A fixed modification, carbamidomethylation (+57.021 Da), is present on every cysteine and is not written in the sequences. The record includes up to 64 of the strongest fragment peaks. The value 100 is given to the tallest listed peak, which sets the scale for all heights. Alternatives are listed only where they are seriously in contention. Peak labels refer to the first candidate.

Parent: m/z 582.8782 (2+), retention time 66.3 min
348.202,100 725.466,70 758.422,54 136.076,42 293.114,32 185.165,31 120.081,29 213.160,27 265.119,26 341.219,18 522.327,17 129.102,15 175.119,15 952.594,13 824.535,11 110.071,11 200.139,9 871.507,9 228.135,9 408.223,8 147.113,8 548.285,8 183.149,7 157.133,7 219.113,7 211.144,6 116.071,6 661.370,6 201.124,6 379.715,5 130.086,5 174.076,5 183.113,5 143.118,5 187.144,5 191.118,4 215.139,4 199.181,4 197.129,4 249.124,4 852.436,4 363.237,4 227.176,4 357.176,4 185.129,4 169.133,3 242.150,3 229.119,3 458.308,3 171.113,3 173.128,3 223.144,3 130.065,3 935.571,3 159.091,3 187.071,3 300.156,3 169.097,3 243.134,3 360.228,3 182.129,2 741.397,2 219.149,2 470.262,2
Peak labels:
175.119 → y(1)+
458.308 → y(4)+
725.466 → y(7)+
363.237 → y(7)++
824.535 → y(8)+
952.594 → y(9)+
213.160 → b(2)+
341.219 → b(3)+
935.571 → y(9)-NH3+
185.165 → a(2)+
228.135 → int AVG
Peptide call: LVQVPAVGLLR
Confidence: near certain
Other candidates: n/a
Modifications: none | Error: +2.4 ppm | Explained intensity: 28% | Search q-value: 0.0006 | Observed mass: 1163.742 Da

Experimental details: Proteolysis: trypsin. Fragmentation by HCD; spectra measured on Orbitrap Exploris 480.